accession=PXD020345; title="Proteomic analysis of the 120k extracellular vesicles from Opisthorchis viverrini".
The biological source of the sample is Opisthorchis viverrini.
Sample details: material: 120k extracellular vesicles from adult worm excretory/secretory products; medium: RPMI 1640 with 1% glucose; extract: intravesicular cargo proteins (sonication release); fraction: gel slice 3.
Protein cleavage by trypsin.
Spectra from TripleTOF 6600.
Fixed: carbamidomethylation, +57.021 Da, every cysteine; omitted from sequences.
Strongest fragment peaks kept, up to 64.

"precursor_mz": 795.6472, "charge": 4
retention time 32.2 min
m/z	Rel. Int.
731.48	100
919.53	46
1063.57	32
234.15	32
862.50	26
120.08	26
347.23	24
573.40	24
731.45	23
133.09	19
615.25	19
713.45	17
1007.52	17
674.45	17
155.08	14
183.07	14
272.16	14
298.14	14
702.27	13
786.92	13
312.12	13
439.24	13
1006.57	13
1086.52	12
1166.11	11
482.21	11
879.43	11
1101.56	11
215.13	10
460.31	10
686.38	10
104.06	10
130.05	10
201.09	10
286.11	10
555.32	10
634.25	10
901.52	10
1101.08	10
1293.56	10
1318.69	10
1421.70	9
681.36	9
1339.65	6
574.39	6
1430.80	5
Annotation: 234.15 -> y2 +SK, 347.23 -> y3 +I, 460.31 -> y4 +L, 573.40 -> y5 +L, 674.45 -> y6 +T, 731.48 -> y7 +G, 862.50 -> y8 +M, 919.53 -> y9 +G, 1006.57 -> y10 +S, 1063.57 -> y11 +G, 201.09 -> b2 +EA, 1293.56 -> b12, 713.45 -> y7-H2O, 901.52 -> y9-H2O, 1318.69 -> y15-NH3, 1430.80 -> y16-H2O, 1101.08 -> y23-H2O^2, 1101.56 -> y23-NH3^2, 183.07 -> b2-H2O, 312.12 -> b3-H2O, 615.25 -> b6-H2O, 702.27 -> b7-H2O, 272.16 -> internal GTL, 439.24 -> internal LTHS, 120.08 -> immonium F
Best match: EAESTDSLQGFQLTHSLGGGTGSGMGTLLISK, 0.90
Mods: none
Chemical formula: C134H219N37O50S
Mass error: +4.5 ppm
Intensity explained: 68%
Backbone bonds with an ion: 12 of 31
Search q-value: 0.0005
Residues the ladder does not order: E1-A2, E3-Q12, L13-T21, S31-K32